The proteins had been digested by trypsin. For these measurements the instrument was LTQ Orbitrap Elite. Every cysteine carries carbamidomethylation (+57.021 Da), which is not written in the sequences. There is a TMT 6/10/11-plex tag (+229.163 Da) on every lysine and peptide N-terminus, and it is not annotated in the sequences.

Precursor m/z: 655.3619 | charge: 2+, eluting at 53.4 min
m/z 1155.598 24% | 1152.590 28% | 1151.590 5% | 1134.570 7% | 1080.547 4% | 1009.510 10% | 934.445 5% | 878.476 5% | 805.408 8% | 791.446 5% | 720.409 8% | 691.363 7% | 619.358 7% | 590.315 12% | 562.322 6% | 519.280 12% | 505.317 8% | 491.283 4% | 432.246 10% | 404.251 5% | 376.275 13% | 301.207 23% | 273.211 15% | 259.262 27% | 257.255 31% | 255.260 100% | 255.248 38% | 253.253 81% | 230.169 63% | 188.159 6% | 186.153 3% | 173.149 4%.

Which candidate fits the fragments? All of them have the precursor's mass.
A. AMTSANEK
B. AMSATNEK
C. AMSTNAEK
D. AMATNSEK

The answer is B.

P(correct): 0.99
Marked peaks:
230.169	intact tag
301.207	b1
273.211	a1
376.275	y1
519.280	b3
590.315	b4
432.246	b2
1009.510	y7
720.409	y4
805.408	b6
505.317	y2
691.363	b5
619.358	y3
562.322	a4
404.251	a2
878.476	y6
791.446	y5
934.445	b7
491.283	a3